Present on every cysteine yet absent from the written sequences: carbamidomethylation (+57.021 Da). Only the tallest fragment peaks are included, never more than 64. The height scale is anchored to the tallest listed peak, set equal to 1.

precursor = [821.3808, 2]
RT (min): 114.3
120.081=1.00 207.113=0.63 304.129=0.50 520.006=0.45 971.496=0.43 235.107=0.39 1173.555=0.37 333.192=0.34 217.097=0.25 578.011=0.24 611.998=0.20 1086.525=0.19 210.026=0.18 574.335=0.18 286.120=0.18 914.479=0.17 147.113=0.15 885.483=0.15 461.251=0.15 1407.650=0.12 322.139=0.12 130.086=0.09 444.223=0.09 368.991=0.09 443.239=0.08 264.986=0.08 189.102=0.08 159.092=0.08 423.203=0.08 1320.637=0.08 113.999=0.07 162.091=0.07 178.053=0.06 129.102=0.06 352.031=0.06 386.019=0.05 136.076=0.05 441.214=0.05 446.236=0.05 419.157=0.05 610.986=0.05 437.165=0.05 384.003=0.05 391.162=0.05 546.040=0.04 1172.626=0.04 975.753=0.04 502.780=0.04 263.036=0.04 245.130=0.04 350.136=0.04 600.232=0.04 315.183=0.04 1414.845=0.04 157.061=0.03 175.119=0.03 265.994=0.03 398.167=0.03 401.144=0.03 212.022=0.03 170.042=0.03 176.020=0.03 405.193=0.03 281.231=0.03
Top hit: FSSFSDGPNELQWK, probability 0.99
Modified residues: none; Theoretical neutral mass: 1640.7471 Da; Mass error: -0.0 ppm; Cleavages seen: 10 of 13; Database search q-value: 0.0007; From protein: Uncharacterized protein (LtaPh_3665300, A0A640L1S8); Position in protein: 25-38; Organism: Leishmania tarentolae; Neutral mass: 1640.747 Da; Cleavage: one end was not made by the enzyme; Stretches of unproven order: F1-S2, P8-E10
Peaks accounted for: imm F at 120.081 | y1-H2O at 129.102 | y1-NH3 at 130.086 | y1 at 147.113 | imm W at 159.092 | a2 at 207.113 | b2-H2O at 217.097 | b2 at 235.107 | b3-H2O at 304.129 | y2-H2O at 315.183 | b3 at 322.139 | y2 at 333.192 | internal FSD at 350.136 | internal GPNE at 398.167 | internal SFSD at 437.165 | y3-H2O at 443.239 | y3-NH3 at 444.223 | y3 at 461.251 | y4 at 574.335 | y7 at 914.479 | y8 at 971.496 | y9 at 1086.525 | y10 at 1173.555 | y12 at 1407.650

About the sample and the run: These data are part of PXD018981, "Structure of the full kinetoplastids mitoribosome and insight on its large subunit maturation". Organisms in this study: Leishmania tarentolae and Trypanosoma cruzi cruzi. Digestion was done with trypsin. MS instrument: Q Exactive | fragmentation: HCD.